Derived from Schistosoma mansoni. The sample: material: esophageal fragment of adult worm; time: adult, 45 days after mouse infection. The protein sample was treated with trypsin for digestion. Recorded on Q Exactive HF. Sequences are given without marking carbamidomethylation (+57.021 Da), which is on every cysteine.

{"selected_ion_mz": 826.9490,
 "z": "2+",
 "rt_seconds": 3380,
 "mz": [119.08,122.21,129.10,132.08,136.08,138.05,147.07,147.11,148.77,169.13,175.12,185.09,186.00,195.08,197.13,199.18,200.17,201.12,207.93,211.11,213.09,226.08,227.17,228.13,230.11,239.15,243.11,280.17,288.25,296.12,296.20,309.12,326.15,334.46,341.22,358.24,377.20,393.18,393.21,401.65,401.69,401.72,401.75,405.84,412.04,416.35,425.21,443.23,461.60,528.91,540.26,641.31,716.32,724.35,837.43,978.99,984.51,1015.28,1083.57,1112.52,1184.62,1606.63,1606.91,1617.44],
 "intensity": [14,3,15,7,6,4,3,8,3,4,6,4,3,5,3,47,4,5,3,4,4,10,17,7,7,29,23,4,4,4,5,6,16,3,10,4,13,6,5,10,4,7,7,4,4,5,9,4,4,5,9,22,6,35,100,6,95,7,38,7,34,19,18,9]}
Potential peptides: {"LINQTVFPVTYTEK": 0.99}
Modifications: none; Formula: C77H121N17O23; Bond coverage: 10 of 13; Protein match: N-terminal methionine N(alpha)-acetyltransferase NatE (G4V884); Position in protein: 43-56
Peaks accounted for:
m/z 129.10: y1-H2O
m/z 136.08: imm(Y)
m/z 147.11: y1
m/z 169.13: PV-CO internal
m/z 197.13: PV internal
m/z 199.18: a2
m/z 201.12: TV internal
m/z 227.17: b2
m/z 228.13: IN internal
m/z 230.11: QT internal
m/z 243.11: NQ internal
m/z 341.22: b3
m/z 377.20: y3
m/z 540.26: y4
m/z 641.31: y5
m/z 837.43: y7
m/z 984.51: y8
m/z 1083.57: y9
m/z 1184.62: y10